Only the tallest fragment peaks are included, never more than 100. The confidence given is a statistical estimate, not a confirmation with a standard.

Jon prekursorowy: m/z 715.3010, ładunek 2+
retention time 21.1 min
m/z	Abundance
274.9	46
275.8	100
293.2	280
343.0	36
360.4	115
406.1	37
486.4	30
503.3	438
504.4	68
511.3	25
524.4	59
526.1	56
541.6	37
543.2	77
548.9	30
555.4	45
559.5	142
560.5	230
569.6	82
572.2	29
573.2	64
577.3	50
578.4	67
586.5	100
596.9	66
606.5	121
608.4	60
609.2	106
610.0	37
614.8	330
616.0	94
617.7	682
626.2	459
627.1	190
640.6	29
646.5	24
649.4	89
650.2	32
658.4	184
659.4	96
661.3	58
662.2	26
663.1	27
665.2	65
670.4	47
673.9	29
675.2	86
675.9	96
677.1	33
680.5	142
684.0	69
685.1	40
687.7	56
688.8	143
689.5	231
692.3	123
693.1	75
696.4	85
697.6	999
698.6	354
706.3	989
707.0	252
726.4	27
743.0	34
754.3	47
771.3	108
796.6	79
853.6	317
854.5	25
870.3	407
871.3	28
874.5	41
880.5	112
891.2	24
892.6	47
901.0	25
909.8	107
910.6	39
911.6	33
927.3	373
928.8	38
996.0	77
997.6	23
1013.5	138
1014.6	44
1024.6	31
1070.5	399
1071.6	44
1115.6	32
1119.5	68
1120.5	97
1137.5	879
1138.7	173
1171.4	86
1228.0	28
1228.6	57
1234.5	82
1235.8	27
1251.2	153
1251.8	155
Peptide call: NSGTGC(+57.02)GHVGPINC(+57.02)
Confidence in the match: 99%
Formula: C55H88N20O21S2
Bond coverage: 13 of 13
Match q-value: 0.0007
Observed mass: 1428.587 Da
Termini: one end was not made by the enzyme
Residues the ladder does not order: none
Fragment matches:
293.2  y2
360.4  b4
406.1  y3
486.4  y4-17
503.3  y4
504.4  y4 isotope
569.6  b12^2
577.3  b6
586.5  y11^2
614.8  y12^2
658.4  y13^2
706.3  precursor-18^2
754.3  b8-17
771.3  b8
796.6  y7
853.6  y8
854.5  y8 isotope
870.3  b9
871.3  b9 isotope
927.3  b10
1013.5  y9
1014.6  y9 isotope
1024.6  b11
1070.5  y10
1071.6  y10 isotope
1119.5  b12-18
1120.5  b12-17
1137.5  b12
1138.7  b12 isotope
1171.4  y11
1228.6  y12
1234.5  b13-17
1251.8  b13

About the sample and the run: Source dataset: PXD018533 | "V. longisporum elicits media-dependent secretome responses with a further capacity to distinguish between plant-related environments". The material is from Verticillium longisporum. The study compares the secreted proteins (exoproteome) of the vascular plant pathogen Verticillium longisporum grown in different media, including non-plant media, pectin-rich simulated xylem medium and xylem sap extracted from Brassica napus. Pre-grown mycelium was shifted into each medium for four days, and supernatant proteins were analysed by gel-based label-free LC-MS/MS. Sample details: strain: Vl43; material: culture supernatant (exoproteome); medium: simulated xylem medium; time: 4 days in test medium after 4 days pre-culture. The protease used was trypsin. Precursors were fragmented using CID; instrument: LTQ Orbitrap Velos. Fragments were measured at unit resolution, so match them within 0.5 m/z.